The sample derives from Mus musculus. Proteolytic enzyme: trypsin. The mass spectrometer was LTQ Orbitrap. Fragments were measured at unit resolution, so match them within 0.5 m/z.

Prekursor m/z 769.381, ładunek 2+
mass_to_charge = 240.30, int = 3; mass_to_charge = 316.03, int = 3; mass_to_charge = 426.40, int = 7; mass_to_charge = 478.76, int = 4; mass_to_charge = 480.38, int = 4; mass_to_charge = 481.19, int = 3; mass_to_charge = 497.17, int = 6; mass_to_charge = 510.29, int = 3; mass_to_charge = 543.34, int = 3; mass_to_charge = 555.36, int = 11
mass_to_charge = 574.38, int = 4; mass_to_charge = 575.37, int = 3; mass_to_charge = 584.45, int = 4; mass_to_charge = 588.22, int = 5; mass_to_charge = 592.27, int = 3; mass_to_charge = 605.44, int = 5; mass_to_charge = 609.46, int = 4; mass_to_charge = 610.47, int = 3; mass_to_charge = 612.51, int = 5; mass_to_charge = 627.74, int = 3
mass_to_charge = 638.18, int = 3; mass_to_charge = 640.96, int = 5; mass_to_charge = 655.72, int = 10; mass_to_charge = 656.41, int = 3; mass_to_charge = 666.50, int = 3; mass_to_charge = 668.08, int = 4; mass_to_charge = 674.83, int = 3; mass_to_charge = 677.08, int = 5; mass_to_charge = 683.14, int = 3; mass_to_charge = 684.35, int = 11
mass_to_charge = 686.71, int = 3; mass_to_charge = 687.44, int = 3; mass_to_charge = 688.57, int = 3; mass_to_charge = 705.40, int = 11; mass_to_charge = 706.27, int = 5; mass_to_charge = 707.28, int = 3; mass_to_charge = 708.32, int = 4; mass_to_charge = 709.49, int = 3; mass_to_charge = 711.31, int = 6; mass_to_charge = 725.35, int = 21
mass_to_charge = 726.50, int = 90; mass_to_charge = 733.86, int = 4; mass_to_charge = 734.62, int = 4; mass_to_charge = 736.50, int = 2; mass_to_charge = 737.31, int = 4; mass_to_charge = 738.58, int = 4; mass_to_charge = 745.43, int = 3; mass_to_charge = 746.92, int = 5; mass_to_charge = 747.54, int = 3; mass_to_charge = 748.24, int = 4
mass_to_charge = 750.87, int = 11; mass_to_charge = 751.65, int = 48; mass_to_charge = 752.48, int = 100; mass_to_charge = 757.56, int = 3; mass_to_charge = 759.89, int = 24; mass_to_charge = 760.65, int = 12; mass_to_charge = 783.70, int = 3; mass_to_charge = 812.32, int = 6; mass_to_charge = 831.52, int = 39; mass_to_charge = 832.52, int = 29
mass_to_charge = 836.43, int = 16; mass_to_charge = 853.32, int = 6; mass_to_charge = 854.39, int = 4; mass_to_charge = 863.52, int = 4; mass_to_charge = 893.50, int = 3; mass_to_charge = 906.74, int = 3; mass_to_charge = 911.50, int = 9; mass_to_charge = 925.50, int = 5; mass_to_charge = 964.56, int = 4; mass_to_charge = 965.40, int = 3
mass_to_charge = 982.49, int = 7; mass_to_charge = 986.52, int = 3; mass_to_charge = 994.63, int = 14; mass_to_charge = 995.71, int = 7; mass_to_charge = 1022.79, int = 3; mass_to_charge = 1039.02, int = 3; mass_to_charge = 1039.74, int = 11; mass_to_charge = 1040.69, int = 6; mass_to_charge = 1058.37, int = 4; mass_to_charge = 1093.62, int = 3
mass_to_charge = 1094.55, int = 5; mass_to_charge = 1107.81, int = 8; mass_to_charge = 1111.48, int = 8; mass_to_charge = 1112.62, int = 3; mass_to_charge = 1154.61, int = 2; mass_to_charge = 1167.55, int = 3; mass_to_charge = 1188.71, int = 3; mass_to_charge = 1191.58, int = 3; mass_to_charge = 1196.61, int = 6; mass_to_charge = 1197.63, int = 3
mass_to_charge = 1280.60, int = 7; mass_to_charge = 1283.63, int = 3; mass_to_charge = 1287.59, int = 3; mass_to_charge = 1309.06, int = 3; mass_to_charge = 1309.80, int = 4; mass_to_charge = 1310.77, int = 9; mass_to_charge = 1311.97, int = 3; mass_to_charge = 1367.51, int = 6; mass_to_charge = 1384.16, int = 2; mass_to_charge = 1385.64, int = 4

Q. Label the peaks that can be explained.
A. y3 +WSK(+6.02) at 426.40 | y4 +E at 555.36 | y5 +E at 684.35 | y7 +QV at 911.50 | y8 +Q at 1039.74 | y9 +Q at 1167.55 | b11 at 1385.64 | y7-H2O at 893.50 | b5-H2O at 609.46 | b6-H2O at 737.31 | b7-H2O at 836.43 | b9-H2O at 1094.55 | y8 M+1 at 1040.69

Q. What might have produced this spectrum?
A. {"EQLQQQVEEWSK(+6.02)": "99%"}

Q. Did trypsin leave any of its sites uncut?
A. No missed cleavages.